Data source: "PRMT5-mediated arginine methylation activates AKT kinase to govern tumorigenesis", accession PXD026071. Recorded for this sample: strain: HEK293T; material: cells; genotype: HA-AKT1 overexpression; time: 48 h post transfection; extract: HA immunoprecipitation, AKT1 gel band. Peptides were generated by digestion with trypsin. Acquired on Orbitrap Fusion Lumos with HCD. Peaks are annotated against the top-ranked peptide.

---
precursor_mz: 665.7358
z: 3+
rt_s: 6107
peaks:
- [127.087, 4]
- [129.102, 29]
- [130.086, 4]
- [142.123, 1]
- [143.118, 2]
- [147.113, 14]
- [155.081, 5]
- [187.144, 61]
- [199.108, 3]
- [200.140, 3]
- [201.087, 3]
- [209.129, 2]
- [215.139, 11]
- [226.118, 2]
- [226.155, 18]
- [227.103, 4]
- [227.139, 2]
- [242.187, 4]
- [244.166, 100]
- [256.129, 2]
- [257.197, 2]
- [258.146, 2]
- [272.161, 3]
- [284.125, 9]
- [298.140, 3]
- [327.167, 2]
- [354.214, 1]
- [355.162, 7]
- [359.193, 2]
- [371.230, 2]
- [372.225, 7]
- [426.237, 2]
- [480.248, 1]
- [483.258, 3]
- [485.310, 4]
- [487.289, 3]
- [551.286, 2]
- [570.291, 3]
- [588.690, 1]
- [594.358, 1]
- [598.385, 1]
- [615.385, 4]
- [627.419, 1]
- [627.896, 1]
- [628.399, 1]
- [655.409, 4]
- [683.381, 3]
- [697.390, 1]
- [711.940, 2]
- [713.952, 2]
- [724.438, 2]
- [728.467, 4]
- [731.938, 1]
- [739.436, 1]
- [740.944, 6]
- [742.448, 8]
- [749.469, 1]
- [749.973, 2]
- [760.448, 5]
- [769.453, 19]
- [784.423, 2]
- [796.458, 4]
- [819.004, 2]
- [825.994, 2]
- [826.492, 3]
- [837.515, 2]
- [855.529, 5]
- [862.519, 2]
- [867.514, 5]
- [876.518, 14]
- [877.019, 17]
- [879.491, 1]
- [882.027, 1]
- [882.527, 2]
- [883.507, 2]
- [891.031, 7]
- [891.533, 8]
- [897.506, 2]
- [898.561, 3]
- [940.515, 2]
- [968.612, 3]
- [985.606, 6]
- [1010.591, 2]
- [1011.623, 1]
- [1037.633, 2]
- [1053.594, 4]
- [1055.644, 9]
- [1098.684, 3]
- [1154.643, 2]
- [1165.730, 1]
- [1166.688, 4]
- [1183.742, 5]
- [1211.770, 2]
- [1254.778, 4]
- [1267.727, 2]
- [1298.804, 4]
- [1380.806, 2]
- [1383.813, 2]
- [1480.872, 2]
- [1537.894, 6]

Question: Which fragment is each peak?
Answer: y(1) (147.113) | y(2) (244.166) | y(3) (359.193) | y(4) (487.289) | y(5) (615.385) | y(6) (728.467) | y(9) (985.606) | y(10) (1098.684) | y(11) (1211.770) | y(12) (1298.804) | y(13)(2+) (713.952) | y(14)(2+) (749.469) | y(16)(2+) (862.519) | y(17)(2+) (891.031) | y(17)(3+) (594.358) | b(2) (215.139) | b(3) (272.161) | b(7) (697.390) | b(8) (784.423) | b(9) (897.506) | b(10) (1010.591) | b(12) (1154.643) | b(13) (1267.727) | b(14) (1380.806) | b(16)(2+) (819.004) | b(17)(2+) (876.518) | y(1)-H2O (129.102) | y(1)-NH3 (130.086) | y(2)-H2O (226.155) | y(2)-NH3 (227.139) | y(17)-H2O(2+) (882.027) | b(5)-H2O (480.248) | b(6)-H2O (551.286) | b(9)-H2O (879.491) | b(17)-H2O(2+) (867.514) | a(2) (187.144) | int(GP-CO) (127.087) | int(GP) (155.081) | int(PE-CO) (199.108) | int(AK) (200.140) | int(EA) (201.087) | int(PE) (227.103) | int(LK) (242.187) | int(KK) (257.197) | int(LSG) (258.146) | int(GPE) (284.125) | int(PEA) (298.140) | int(GPEA) (355.162) | int(LLSG) (371.230) | int(KKD) (372.225) | int(PEAK) (426.237) | int(LKKD) (485.310) | y(14)(2+) isotope (749.973) | b(17)(2+) isotope (877.019) | y(17)-H2O(2+) isotope (882.527) | y(17)(2+) isotope (891.533)

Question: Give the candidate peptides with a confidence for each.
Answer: TLGPEAKSLLSGLLKKDPK [99%]